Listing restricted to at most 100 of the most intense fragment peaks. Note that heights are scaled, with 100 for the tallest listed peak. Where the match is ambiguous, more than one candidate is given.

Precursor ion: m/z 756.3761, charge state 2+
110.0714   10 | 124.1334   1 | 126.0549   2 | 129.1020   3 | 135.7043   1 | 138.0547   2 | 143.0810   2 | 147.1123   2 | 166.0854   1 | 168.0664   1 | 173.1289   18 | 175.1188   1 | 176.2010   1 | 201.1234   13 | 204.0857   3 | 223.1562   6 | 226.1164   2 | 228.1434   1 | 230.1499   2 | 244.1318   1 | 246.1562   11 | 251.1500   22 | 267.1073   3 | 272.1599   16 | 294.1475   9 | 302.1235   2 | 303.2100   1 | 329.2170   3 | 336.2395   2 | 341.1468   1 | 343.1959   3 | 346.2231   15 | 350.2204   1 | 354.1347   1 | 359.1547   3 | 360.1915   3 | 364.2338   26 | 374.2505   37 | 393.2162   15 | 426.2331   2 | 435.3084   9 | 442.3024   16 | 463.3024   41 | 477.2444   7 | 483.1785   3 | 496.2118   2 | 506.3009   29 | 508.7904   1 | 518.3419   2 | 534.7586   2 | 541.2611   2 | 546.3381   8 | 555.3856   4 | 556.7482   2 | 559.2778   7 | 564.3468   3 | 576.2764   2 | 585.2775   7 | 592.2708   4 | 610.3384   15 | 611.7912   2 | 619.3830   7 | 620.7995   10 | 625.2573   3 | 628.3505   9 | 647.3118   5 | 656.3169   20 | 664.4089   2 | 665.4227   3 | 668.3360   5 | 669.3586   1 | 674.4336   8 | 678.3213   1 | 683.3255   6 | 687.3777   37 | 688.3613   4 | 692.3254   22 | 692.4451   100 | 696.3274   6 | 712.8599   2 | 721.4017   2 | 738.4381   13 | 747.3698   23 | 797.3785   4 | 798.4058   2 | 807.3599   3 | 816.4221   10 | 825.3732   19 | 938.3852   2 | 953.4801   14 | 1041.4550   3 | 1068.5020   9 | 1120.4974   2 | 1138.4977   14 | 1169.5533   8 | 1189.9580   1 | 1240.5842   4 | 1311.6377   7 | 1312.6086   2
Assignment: SIAATDHEPTDARK, 99%
PTMs: none | Calculated monoisotopic mass: 1510.7376 Da | Precursor error: +0.0 ppm | Share of listed intensity explained: 44% | Cleavages seen: 11 of 13 | Protein's organism: Mus musculus | Measured neutral mass: 1510.738 Da | Order not fixed by the main ion series: P9-D11
What each peak is: 110.07 = Imm-H | 129.10 = y1-H2O | 143.08 = int(AA) | 147.11 = y1 | 173.13 = a2 | 201.12 = b2 | 228.14 = int(AR) | 267.11 = int(HE) | 272.16 = b3 | 303.21 = y2 | 343.20 = b4 | 359.15 = int(AATD) | 374.25 = y3 | 426.23 = b5-H2O | 477.24 = y8++ | 534.76 = y9++ | 541.26 = b6-H2O | 559.28 = b6 | 576.28 = y10-H2O++ | 585.28 = y10++ | 611.79 = y11-H2O++ | 620.80 = y11++ | 647.31 = y12-H2O++ | 656.32 = y12++ | 668.34 = a7 | 669.36 = y6-H2O | 678.32 = b7-H2O | 683.33 = b13++ | 687.38 = y6 | 696.33 = b7 | 712.86 = y13++ | 747.37 = precursor-H2O++ | 797.38 = a8 | 798.41 = y7-H2O | 807.36 = b8-H2O | 816.42 = y7 | 825.37 = b8 | 953.48 = y8 | 1068.50 = y9 | 1120.50 = b11-H2O | 1138.50 = b11 | 1169.55 = y10 | 1240.58 = y11 | 1311.64 = y12

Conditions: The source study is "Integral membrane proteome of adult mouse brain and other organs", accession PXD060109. The material is from Mus musculus. The proteins underwent trypsin digestion.